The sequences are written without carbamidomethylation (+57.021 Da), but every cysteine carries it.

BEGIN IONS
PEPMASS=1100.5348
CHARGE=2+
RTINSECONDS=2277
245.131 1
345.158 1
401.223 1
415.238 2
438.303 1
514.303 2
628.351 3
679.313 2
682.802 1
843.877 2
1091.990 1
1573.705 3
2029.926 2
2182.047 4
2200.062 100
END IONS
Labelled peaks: 679.31 = y5 | 843.88 = y14^2 | 2029.93 = y17 +LMV | 415.24 = b4 | 514.30 = b5 +V | 628.35 = b6 +N | 2200.06 = p
Sequence: AVLMVNPEICSGHLNFQDR, probability 0.90
Mods: only the fixed ones
Elemental formula: C94H150N28O29S2
Matched intensity: 89%
Backbone bonds with an ion: 5 of 18
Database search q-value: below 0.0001
Residues whose order the peaks leave open: A1-V2, L3-M4, P7-L14, N15-R19

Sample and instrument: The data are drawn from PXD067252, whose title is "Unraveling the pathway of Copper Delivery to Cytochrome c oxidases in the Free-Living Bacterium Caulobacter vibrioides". organism=Caulobacter vibrioides NA1000. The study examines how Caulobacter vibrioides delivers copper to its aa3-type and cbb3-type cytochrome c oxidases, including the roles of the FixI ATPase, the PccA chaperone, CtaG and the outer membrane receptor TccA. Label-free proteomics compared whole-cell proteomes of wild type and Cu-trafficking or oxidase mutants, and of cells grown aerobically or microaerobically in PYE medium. Conditions of this sample: strain: NA1000; material: whole cells. The sample was digested using trypsin. Instrument for these spectra: timsTOF Pro.